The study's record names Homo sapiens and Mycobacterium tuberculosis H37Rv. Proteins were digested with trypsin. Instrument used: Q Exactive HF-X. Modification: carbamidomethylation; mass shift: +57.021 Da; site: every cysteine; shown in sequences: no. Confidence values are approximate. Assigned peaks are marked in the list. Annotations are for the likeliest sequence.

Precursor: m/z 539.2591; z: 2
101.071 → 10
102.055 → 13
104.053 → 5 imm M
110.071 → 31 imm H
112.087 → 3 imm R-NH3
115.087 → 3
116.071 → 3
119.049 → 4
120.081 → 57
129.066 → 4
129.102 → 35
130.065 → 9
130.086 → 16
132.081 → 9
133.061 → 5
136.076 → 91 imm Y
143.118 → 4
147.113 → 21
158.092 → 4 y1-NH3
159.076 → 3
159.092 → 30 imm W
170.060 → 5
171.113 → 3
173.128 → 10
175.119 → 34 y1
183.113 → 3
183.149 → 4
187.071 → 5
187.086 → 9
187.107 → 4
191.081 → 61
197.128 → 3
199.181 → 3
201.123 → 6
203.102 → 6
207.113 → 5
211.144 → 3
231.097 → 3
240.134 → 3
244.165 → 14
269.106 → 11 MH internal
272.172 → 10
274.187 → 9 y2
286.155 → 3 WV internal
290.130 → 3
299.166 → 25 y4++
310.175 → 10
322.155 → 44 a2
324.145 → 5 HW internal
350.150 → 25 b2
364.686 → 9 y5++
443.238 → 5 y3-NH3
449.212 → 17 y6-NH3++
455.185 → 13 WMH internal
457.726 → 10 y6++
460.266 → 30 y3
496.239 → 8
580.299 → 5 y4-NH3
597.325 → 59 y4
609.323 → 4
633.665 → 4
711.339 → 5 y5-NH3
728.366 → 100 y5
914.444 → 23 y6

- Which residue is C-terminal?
  R = arginine.

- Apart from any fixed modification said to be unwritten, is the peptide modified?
  No modifications to list.

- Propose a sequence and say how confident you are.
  {"YWMHWVR": 0.99}